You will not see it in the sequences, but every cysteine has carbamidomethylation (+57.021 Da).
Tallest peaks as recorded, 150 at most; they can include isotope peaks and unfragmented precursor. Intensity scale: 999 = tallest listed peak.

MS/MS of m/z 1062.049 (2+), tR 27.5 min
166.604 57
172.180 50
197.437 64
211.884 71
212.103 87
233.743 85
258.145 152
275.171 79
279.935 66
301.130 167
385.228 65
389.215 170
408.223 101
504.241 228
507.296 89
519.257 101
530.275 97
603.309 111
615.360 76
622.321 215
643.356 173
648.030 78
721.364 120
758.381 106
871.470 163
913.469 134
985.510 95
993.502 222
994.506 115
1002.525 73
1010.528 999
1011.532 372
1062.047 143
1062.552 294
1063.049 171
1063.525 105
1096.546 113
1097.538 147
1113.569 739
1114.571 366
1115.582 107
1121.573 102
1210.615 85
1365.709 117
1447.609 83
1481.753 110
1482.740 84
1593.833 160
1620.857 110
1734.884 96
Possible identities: {"KTYHLDLNQPPNVVDNQK": "confident, 99%"}
PTMs: none
Chemical formula: C93H147N27O30
Intensity explained: 80%
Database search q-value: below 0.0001
Source protein: VWFA domain-containing protein (Fjoh_2058, A5FI82)
Position in protein: 406-423
Precursor neutral mass: 2122.083 Da
Order taken from the database: K1-H4, P11-V13, Q17-K18
Fragment assignments:
y2	275.171
y3	389.215
y4	504.241
y5	603.309
y8	913.469
y9	1010.528
y12	1365.709
y14	1593.833
b4	530.275
b5	643.356
b6	758.381
b7	871.470
b8	985.510
b9	1113.569
b10	1210.615
b15	1734.884
y2-NH3	258.145
y9-NH3	993.502
b9-NH3	1096.546
a5	615.360
precursor++	1062.047
int(PN)	212.103
int(YH)	301.130
int(PPNV)	408.223
int(PPNVV)	507.296
int(PPNVVD)	622.321
y9-NH3 iso1	994.506
y9 iso1	1011.532
precursor++ iso1	1062.552
precursor++ iso2	1063.049
b9 iso1	1114.571
b9 iso2	1115.582

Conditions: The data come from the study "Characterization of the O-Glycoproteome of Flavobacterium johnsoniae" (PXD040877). Organism of origin: Flavobacterium johnsoniae UW101. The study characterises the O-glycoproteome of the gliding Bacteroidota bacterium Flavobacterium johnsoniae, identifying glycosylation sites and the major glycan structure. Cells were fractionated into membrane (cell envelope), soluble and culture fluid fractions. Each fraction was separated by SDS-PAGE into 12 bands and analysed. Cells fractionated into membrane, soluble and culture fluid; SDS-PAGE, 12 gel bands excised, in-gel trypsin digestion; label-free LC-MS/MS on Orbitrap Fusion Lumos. Sample details: strain: UW101; extract: SDS-PAGE gel bands, trypsin digest. The proteins had been digested by trypsin. For these measurements the instrument was Orbitrap Fusion Lumos.